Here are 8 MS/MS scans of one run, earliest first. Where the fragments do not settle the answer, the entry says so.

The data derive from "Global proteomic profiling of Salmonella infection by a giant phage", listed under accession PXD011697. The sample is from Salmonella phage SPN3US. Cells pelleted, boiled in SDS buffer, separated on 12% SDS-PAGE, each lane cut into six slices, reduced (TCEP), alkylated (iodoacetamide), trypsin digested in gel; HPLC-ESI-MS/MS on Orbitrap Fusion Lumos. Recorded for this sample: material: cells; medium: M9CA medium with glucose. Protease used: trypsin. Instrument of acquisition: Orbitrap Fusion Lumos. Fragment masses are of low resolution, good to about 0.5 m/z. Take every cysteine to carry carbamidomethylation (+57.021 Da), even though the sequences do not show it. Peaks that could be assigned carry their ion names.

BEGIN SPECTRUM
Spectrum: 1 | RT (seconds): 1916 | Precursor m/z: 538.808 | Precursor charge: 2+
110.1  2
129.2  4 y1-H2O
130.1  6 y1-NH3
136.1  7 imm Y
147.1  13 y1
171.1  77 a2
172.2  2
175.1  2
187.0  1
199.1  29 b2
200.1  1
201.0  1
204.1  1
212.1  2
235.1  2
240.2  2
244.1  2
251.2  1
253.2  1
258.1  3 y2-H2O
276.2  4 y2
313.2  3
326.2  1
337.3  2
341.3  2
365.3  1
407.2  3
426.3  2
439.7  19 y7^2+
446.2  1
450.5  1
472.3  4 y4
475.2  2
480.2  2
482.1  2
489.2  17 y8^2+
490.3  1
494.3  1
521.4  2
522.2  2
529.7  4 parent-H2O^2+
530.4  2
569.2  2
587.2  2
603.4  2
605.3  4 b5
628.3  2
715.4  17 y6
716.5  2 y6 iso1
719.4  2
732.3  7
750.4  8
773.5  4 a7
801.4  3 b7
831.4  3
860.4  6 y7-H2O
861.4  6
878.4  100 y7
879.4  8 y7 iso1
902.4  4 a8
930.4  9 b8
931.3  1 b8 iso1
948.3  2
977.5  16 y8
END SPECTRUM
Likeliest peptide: VVYSRPVEK
Assignment confidence: secure, 99%

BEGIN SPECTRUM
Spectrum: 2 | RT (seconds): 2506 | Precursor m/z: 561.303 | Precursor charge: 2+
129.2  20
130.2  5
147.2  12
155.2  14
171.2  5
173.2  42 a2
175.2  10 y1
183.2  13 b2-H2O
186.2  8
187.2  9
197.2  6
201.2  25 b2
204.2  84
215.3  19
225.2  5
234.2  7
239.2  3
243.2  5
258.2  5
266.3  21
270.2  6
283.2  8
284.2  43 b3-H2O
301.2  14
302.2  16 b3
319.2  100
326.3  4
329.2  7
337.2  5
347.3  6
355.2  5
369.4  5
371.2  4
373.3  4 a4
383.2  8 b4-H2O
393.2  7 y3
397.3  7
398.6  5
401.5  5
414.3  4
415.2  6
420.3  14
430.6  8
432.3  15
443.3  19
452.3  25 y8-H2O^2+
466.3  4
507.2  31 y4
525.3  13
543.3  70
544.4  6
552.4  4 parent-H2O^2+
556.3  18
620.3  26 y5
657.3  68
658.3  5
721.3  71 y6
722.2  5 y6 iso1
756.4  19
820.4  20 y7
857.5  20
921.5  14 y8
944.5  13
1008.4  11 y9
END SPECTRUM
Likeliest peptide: LSTVTLNAM(ox)R
Assignment confidence: secure, 99%

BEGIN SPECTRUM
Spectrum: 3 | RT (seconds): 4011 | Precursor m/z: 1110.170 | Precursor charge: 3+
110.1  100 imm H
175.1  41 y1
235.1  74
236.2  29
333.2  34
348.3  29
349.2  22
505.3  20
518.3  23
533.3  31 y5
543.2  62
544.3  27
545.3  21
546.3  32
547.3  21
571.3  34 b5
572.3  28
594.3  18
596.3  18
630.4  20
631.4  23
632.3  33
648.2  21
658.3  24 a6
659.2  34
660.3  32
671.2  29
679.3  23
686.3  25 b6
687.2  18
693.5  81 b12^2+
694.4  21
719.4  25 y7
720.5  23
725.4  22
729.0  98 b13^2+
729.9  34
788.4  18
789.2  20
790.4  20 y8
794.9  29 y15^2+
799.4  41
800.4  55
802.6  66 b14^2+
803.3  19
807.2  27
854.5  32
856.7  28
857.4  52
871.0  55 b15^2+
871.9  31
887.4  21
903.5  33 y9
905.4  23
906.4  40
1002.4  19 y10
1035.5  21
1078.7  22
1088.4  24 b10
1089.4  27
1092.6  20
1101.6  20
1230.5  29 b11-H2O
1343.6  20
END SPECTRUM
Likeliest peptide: RGLEDDEGSECHAFHPLCESVLAGESGTIR
Assignment confidence: secure, 99%

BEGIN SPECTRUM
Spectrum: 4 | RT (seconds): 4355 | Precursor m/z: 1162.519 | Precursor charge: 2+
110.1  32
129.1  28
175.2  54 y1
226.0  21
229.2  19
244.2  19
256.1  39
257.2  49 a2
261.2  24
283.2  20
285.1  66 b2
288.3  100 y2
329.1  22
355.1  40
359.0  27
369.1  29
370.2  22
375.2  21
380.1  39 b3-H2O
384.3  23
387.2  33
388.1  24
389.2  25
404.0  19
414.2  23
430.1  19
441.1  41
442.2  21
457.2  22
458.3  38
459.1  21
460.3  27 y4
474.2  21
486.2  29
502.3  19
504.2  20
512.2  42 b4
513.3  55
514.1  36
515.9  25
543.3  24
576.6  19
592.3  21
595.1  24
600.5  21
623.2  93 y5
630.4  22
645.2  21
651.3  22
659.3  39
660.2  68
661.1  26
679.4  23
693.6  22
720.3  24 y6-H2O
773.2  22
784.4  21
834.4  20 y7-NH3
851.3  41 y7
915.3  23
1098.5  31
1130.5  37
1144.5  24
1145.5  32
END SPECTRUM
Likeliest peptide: HFLNMVCTHM(ox)ADLDYGDLR
Assignment confidence: favoured, 75%
Other candidates: HFLNM(ox)VCTHMADLDYGDLR (outside chance, 20%)
The fragments leave the site open.

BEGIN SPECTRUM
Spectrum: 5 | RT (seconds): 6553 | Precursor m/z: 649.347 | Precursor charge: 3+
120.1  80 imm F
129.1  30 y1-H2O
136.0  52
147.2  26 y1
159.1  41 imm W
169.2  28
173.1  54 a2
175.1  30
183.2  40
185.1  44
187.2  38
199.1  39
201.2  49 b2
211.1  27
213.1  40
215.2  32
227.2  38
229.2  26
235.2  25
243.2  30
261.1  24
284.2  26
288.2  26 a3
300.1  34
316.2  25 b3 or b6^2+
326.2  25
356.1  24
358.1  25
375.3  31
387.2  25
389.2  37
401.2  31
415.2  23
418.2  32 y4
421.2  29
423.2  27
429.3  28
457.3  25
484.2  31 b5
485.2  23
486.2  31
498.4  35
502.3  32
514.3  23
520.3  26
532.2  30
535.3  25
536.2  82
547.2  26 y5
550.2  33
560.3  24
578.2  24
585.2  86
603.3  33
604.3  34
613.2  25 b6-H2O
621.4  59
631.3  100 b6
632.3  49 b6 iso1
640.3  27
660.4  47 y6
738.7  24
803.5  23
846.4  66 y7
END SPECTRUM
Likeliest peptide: TVDPAFGLDAIWIESALK
Assignment confidence: secure, 99%

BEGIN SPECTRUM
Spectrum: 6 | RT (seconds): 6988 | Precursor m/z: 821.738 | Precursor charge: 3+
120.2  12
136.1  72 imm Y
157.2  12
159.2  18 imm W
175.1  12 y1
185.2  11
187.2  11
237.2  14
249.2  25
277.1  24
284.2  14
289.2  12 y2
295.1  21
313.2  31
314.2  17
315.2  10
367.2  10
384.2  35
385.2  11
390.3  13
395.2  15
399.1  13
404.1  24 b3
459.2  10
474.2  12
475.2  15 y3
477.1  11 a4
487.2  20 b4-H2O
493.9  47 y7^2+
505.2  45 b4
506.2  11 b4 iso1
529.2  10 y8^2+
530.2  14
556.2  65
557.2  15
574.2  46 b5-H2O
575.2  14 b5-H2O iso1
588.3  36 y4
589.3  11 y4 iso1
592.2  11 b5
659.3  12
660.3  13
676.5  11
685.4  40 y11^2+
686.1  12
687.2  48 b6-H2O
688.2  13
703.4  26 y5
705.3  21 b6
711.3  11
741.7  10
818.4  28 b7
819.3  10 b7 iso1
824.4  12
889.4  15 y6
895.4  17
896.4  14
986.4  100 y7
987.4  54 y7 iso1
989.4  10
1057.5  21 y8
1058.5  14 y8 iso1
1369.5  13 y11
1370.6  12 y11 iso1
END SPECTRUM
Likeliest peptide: (pyro)-QEYTSLLYIPSQAPWDLWNR
Assignment confidence: secure, 99%

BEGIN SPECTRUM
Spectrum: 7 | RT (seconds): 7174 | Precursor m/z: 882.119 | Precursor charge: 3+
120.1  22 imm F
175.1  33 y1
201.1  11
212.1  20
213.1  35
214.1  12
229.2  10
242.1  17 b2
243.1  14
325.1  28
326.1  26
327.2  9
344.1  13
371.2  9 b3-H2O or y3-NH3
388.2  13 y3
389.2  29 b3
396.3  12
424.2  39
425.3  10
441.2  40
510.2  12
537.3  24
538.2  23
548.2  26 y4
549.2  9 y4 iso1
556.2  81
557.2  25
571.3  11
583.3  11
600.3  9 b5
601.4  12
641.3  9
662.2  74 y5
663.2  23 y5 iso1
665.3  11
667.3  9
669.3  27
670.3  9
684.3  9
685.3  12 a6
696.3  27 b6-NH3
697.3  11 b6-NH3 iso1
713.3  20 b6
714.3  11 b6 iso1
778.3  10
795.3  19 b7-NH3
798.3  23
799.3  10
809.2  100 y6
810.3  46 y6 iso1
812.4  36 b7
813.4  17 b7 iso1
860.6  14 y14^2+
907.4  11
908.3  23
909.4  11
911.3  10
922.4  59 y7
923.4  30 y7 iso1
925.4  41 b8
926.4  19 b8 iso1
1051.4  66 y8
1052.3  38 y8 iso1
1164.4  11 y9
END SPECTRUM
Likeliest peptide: QLFPNLVIPDLDDIELFNCNVR
Assignment confidence: secure, 99%

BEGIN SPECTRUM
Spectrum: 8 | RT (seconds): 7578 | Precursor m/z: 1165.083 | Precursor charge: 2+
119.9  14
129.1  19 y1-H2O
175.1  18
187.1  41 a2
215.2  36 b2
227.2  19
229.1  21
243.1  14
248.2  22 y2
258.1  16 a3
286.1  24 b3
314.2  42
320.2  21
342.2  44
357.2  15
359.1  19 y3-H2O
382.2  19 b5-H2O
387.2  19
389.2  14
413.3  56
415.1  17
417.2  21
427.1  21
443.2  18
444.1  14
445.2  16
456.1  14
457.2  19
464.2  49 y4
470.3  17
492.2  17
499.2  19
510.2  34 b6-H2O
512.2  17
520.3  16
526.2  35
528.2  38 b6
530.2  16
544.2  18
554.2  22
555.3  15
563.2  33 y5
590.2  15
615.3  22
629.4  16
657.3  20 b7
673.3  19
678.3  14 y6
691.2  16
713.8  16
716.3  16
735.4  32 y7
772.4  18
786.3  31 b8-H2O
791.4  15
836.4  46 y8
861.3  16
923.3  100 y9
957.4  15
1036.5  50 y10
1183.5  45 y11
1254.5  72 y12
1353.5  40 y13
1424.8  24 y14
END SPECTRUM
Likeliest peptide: TLAGGQEFTAVAFLSTGDVSETK
Assignment confidence: secure, 99%